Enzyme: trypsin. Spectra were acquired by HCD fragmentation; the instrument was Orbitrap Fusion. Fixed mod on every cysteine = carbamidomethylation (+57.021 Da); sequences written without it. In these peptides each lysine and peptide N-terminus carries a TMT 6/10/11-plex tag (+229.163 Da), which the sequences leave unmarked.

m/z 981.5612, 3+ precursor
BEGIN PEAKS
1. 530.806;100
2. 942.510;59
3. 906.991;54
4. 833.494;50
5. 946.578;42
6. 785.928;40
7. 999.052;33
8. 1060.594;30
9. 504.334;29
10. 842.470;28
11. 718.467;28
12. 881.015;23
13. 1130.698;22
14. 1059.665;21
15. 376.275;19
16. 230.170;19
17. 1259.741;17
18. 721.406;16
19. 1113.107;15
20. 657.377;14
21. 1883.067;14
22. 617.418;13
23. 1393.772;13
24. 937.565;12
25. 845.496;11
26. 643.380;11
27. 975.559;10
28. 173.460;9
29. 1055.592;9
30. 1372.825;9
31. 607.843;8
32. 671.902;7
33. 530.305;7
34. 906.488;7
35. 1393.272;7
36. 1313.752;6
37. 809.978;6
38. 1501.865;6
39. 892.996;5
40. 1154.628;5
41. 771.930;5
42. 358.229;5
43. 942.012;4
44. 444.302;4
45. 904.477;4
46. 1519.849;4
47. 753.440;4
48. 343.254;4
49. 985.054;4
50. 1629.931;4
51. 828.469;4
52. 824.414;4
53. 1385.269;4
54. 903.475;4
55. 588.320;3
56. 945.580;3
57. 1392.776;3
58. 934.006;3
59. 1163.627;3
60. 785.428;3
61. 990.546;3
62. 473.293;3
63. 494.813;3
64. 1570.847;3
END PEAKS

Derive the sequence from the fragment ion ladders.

The neutral mass of the precursor (m/z 981.5612, 3+) is 2941.662 Da.

y-ion series, C-terminus onward, starting at 19.018 (water plus a proton):
y1 376.275: +357.257 = K(+229.16)
y2 504.334: +128.059 = Q
y3 617.418: +113.084 = L/I
y4 718.467: +101.049 = T
y5 833.494: +115.027 = D
y6 946.578: +113.084 = L/I
y7 1059.665: +113.087 = L/I
y8 1130.698: +71.033 = A
y9 1259.741: +129.043 = E
y10 1372.825: +113.084 = L/I
y11 1501.865: +129.040 = E
y12 1629.931: +128.066 = Q
y(n) 1883.067: +253.136 = a gap, perhaps P + R
From the final y ion to the full peptide (MH+): 1059.60 = an unresolved gap

b series read N-terminus first; origin at a proton (1.007):
b1 358.229: +357.222 = Q with the terminal +229.16
b3 588.320: +230.091 = a gap, perhaps E + T, or M + V
b4 945.580: +357.260 = K(+229.16)
b5 1060.594: +115.014 = D
b(n) 1313.752: +253.158 = a gap, perhaps P + R
b(n) 1570.847: +257.095 = a gap, perhaps C(+57.02) + P, or E + Q

Partial sequence: Q<230.091>KD<253.158>QELEALLDTLQK. L is written for L/I.

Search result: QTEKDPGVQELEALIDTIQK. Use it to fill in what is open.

TE accounts for the 230.091 gap (calc. 230.090).
PGV accounts for the 253.158 gap (calc. 253.143).
Its calculated mass is 2941.658 Da, and the precursor gives 2941.662.

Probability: 99%
Annotation: whole tag 230.170 | b1 358.229 | y1 376.275 | b4^2 473.293 | y2 504.334 | b5^2 530.806 | b3 588.320 | b7^2 607.843 | y3 617.418 | b8^2 657.377 | y4 718.467 | b9^2 721.406 | b10^2 785.928 | y5 833.494 | b11^2 842.470 | b12^2 906.991 | b13^2 942.510 | b4 945.580 | y6 946.578 | precursor-H2O^3 975.559 | b14-NH3^2 990.546 | b14^2 999.052 | b15^2 1055.592 | y7 1059.665 | b5 1060.594 | b16^2 1113.107 | y8 1130.698 | b17-H2O^2 1154.628 | b17^2 1163.627 | y9 1259.741 | b8 1313.752 | y10 1372.825 | y11 1501.865 | b10 1570.847 | y12 1629.931 | y15 1883.067